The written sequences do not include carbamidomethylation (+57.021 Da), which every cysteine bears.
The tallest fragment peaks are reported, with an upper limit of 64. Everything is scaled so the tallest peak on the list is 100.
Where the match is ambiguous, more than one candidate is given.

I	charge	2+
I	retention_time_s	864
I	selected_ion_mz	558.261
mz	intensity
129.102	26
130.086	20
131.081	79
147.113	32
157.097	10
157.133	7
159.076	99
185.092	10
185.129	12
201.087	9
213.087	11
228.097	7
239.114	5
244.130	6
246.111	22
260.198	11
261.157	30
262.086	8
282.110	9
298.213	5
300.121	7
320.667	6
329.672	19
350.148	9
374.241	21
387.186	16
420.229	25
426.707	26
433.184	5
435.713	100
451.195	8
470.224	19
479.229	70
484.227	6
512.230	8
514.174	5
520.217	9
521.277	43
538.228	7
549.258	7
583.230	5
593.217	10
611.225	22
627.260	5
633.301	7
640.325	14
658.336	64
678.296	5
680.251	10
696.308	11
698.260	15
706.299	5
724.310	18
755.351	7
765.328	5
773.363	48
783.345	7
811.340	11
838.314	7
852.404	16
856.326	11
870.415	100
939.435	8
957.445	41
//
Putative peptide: SASPDHTCIK
How sure: 0.99
Share of listed intensity explained: 83%; Bond coverage: 8 of 9; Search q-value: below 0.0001; Protein's organism: Mus musculus; Neutral mass: 1114.507 Da; Order not shown by the fragments: S1-A2
Peak annotations: 147.11 -> y1 +K; 260.20 -> y2 +I; 420.23 -> y3 +C; 521.28 -> y4 +T; 658.34 -> y5 +H; 329.67 -> y5++; 773.36 -> y6 +D; 387.19 -> y6++; 870.42 -> y7 +P; 435.71 -> y7++; 957.45 -> y8 +S; 479.23 -> y8++; 159.08 -> b2 +SA; 246.11 -> b3 +S; 856.33 -> b8; 129.10 -> y1-H2O; 130.09 -> y1-NH3; 640.33 -> y5-H2O; 320.67 -> y5-H2O++; 755.35 -> y6-H2O; 852.40 -> y7-H2O; 426.71 -> y7-H2O++; 939.44 -> y8-H2O; 470.22 -> y8-H2O++; 228.10 -> b3-H2O; 838.31 -> b8-H2O; 131.08 -> a2; 549.26 -> precursor-H2O++; 157.10 -> int(SP-CO); 185.09 -> int(SP); 213.09 -> int(PD); 239.11 -> int(HT); 262.09 -> int(TC); 282.11 -> int(SPD-H2O); 300.12 -> int(SPD); 350.15 -> int(PDH); 451.20 -> int(PDHT); 512.23 -> int(HTCI); 514.17 -> int(DHTC); 611.23 -> int(PDHTC); 724.31 -> int(PDHTCI)

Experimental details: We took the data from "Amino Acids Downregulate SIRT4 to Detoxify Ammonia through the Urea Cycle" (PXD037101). Material from Mus musculus was analysed. Sample details: material: liver; extract: carbamyl-lysine peptide immunoenrichment. Protease for the digest: trypsin. Mass spectrometer: Orbitrap Fusion Lumos. Fragmentation method: HCD.